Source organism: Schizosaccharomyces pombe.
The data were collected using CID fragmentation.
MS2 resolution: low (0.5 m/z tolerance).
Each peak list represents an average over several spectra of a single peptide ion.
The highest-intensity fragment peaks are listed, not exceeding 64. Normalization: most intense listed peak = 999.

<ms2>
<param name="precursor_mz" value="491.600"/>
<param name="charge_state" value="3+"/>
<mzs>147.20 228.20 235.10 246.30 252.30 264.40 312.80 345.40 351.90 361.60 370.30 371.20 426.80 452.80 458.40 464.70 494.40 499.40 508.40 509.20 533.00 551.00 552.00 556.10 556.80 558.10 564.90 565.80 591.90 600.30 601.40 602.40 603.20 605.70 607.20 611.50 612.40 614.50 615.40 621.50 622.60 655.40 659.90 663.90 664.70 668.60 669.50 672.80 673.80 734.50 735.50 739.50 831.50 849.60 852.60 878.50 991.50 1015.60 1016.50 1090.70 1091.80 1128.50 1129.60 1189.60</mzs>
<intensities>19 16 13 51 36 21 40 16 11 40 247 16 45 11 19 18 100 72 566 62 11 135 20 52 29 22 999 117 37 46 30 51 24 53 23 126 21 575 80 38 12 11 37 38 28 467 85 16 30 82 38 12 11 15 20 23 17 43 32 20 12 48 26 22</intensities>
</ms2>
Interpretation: HNTRDDLYIVVK - 99%
Calculated monoisotopic mass: 1471.7783 Da
Bond coverage: 9 of 11
Order taken from the database: T3-D5
Peak annotations: 246.30 (y2), 252.30 (b2), 312.80 (b5++), 370.30 (b6++), 426.80 (b7++), 499.40 (b8-H2O++), 508.40 (b8++), 564.90 (b9++), 602.40 (y10-H2O++), 611.50 (y10++), 614.50 (b10++), 621.50 (y5), 622.60 (y5 iso1), 663.90 (b11++), 668.60 (y11++), 734.50 (y6), 735.50 (y6 iso1), 849.60 (y7), 852.60 (b7), 1015.60 (b8), 1016.50 (b8 iso1), 1128.50 (b9), 1129.60 (b9 iso1)